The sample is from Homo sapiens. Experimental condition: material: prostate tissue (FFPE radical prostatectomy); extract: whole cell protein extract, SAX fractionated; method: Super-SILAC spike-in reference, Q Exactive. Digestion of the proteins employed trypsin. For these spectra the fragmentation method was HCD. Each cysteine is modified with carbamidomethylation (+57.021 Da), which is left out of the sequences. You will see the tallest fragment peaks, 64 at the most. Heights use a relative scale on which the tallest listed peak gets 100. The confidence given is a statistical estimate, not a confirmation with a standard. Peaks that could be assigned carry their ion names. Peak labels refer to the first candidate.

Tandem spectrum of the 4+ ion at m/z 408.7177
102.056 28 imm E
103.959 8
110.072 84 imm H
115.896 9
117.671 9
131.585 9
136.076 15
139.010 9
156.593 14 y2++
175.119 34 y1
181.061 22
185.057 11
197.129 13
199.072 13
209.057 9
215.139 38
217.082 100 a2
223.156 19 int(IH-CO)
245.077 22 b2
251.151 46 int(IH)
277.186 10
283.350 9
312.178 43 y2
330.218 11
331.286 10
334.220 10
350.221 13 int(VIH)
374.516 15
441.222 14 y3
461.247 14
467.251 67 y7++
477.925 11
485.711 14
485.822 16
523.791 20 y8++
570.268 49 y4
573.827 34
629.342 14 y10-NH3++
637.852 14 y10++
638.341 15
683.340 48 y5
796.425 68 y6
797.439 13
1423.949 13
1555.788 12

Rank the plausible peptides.
DELEVIHLIEEHR [0.99]